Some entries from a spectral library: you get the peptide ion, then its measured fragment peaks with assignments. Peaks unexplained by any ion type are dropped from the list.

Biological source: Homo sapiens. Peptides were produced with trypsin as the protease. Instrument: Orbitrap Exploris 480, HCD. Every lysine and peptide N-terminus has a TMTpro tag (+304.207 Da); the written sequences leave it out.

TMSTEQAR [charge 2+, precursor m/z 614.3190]
112.087	152	imm. R-17
158.093	215	y1-17
175.119	999	y1
229.130	81	y2-17
305.215	82	intact tag
357.189	80	y3-17
374.215	200	y3
406.261	79	b1
604.304	97	y5
624.334	93	b3
725.383	168	b4
854.429	116	b5
Confidence in the match: 99%

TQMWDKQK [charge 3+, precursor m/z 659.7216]
159.092	174	imm. W
305.214	999	intact tag
406.262	571	b1
451.320	753	y1
506.342	141	y3^2+
534.321	550	b2
562.349	161	y2-17
579.378	293	y2
637.365	212	a3
665.362	406	b3
823.442	174	a4
851.439	223	b4
966.467	530	b5
Confidence in the match: 99%